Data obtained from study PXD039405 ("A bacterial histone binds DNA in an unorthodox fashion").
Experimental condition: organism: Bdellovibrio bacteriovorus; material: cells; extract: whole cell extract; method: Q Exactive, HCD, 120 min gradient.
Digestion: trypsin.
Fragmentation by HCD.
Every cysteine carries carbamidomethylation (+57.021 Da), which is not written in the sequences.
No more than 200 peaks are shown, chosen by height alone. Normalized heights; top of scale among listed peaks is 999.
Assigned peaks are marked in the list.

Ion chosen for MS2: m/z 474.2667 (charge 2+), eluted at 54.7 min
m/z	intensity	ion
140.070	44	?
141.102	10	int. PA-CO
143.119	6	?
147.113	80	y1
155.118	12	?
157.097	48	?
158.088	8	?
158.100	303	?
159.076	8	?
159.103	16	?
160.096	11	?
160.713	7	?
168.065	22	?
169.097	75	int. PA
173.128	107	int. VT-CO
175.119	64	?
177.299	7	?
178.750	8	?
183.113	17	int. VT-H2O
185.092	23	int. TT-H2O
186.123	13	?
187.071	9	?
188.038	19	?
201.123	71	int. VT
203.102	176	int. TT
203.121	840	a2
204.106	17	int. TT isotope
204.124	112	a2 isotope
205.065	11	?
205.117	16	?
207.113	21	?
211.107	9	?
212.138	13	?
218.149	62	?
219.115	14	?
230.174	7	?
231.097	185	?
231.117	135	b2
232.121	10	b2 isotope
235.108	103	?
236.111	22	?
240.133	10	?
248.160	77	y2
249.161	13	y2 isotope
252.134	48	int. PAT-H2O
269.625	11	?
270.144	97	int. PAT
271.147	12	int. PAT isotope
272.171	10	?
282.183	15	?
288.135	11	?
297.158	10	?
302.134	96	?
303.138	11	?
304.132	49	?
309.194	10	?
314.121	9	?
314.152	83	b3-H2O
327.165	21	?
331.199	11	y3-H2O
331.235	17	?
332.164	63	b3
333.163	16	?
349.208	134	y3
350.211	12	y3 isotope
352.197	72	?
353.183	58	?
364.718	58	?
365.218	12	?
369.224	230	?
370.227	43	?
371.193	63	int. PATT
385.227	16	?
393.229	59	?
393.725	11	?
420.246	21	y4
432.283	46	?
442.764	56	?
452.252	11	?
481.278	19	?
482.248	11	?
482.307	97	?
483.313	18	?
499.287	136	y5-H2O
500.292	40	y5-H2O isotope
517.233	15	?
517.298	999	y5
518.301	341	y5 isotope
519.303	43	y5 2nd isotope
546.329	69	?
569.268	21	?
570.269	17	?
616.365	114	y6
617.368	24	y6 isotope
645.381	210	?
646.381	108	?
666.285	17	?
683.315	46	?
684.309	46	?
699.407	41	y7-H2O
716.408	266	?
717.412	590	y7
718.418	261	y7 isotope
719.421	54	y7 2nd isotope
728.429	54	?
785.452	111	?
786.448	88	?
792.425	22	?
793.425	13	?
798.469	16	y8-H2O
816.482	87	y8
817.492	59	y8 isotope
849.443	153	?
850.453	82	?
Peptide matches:
1. MVTVPATTK | 99%
Mods: none; Molecular formula: C41H74N10O13S; Theoretical neutral mass: 946.5158 Da; Mass error: +3.3 ppm; Share of listed intensity explained: 59%; Cleavages seen: 8 of 8; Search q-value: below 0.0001; Source protein: Uncharacterized protein (B9G79_09575, A0A1Z3N8P0); Protein positions: 108-116; Taxon: Bdellovibrio bacteriovorus; Observed mass: 946.519 Da